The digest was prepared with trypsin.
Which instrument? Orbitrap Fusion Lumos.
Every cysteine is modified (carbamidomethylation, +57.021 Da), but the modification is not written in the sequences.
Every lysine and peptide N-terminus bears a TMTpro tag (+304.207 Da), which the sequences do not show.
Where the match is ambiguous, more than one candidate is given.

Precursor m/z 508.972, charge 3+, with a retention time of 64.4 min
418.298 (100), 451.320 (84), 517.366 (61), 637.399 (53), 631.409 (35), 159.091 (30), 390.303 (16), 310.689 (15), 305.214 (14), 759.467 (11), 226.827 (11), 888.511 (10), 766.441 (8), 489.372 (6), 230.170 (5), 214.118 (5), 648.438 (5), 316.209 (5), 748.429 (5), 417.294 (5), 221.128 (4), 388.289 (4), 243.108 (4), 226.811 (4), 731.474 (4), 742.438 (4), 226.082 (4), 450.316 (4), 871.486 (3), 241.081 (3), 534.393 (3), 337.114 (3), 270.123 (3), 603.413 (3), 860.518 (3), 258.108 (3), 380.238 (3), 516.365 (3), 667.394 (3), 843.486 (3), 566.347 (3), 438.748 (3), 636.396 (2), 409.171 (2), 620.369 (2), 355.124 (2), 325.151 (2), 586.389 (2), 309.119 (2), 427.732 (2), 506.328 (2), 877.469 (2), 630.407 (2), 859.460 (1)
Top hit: LVNQEWK
Probability: 0.99
PTMs: only the fixed ones | Theoretical neutral mass: 1523.8957 Da | Explained intensity: 83% | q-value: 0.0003 | Residues the ladder does not order: none
Peak assignments: b1 = 418.298, y1 = 451.320, b2 = 517.366, y2 = 637.399, b3 = 631.409, imm(W) = 159.091, a1 = 390.303, y2-NH3²⁺ = 310.689, tag ion = 305.214, b4 = 759.467, b5 = 888.511, y3 = 766.441, a2 = 489.372, internal-VN = 214.118, y3-H2O = 748.429, internal-NQ = 243.108, a4 = 731.474, b4-NH3 = 742.438, b5-NH3 = 871.486, a3 = 603.413, a5 = 860.518, internal-QE = 258.108, y4-H2O²⁺ = 438.748, y2-NH3 = 620.369, y4-NH3 = 877.469